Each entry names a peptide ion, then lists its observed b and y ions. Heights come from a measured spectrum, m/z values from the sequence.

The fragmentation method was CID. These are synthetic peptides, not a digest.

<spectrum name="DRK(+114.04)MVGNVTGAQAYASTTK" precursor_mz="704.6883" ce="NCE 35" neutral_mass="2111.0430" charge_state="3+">
<mass_to_charge>248.160 254.142 257.640 272.135 335.674 349.208 371.193 401.205 435.222 436.240 458.227 470.740 499.251 507.277 514.273 549.775 558.285 586.796 599.309 622.314 645.314 656.331 670.341 684.841 686.344 721.862 734.376 741.378 744.382 799.896 801.404 803.394 838.912 869.436 882.428 915.447 920.965 932.952 940.473 983.476 997.495 999.015 1014.515 1098.543 1115.563 1172.584 1197.611 1243.621</mass_to_charge>
<I>2 4 1 7 1 8 5 3 6 19 9 8 25 53 4 40 67 31 14 35 8 9 52 18 100 27 2 45 15 5 8 26 28 32 17 10 4 4 14 9 55 25 19 47 4 1 2 3</I>
<ion>"y2" "y5²⁺" "b3²⁺" "b2" "y6²⁺" "y3" "y7²⁺" "b6²⁺" "y8²⁺" "y4" "b7²⁺" "y9²⁺" "y10²⁺" "y5" "b3" "y11²⁺" "b9²⁺" "b10²⁺" "y12²⁺" "b11²⁺" "b4" "y13²⁺" "y6" "y14²⁺" "b12²⁺" "b13²⁺" "y15²⁺" "y7" "b5" "y16²⁺" "b6" "b14²⁺" "b15²⁺" "y8" "b16²⁺" "b7" "y17²⁺" "b17²⁺" "y9" "b18²⁺" "y10" "y18²⁺" "b8" "y11" "b9" "b10" "y12" "b11"</ion>
</spectrum>

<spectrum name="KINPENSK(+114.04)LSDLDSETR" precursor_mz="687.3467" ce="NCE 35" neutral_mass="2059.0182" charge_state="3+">
<mass_to_charge>227.145 242.186 276.167 304.138 356.229 405.209 461.709 492.241 513.272 518.251 569.814 582.325 607.268 613.330 639.320 670.844 696.367 720.352 727.386 739.858 783.400 784.899 804.379 828.415 835.379 852.905 892.937 909.927 922.411 943.461 966.469 1025.537 1035.495 1138.621</mass_to_charge>
<I>1 6 16 1 40 3 1 32 12 8 24 17 50 20 12 34 12 34 21 10 40 19 3 3 36 71 17 34 100 1 23 7 38 2</I>
<ion>"b4²⁺" "b2" "y2" "y5²⁺" "b3" "y3" "y8²⁺" "y4" "b8²⁺" "y9²⁺" "b9²⁺" "b5" "y5" "b10²⁺" "y10²⁺" "b11²⁺" "b6" "y6" "b12²⁺" "y12²⁺" "b7" "b13²⁺" "y13²⁺" "b14²⁺" "y7" "y14²⁺" "b15²⁺" "y15²⁺" "y8" "b16²⁺" "y16²⁺" "b8" "y9" "b9"</ion>
</spectrum>

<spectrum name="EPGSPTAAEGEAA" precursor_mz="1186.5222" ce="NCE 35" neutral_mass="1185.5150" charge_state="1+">
<mass_to_charge>476.199 547.236 569.257 618.273 640.294 711.331 816.373 840.373 897.395 903.405 960.427 1026.438 1057.480 1097.475</mass_to_charge>
<I>4 16 6 17 6 14 100 33 13 10 50 76 6 89</I>
<ion>"y5" "y6" "b6" "y7" "b7" "b8" "y9" "b9" "b10" "y10" "y11" "b11" "y12" "b12"</ion>
</spectrum>

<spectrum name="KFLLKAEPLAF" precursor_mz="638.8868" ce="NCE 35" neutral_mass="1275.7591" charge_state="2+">
<mass_to_charge>237.123 276.171 389.255 447.260 464.287 502.339 520.829 556.347 574.839 576.303 630.434 701.471 775.435 830.513 888.519 927.566 1001.603 1040.650 1111.687 1148.671</mass_to_charge>
<I>5 4 6 21 3 20 27 100 1 2 12 7 14 27 12 2 22 13 5 34</I>
<ion>"y2" "b2" "b3" "y4" "b8²⁺" "b4" "b9²⁺" "b10²⁺" "y10²⁺" "y5" "b5" "b6" "y7" "b7" "y8" "b8" "y9" "b9" "b10" "y10"</ion>
</spectrum>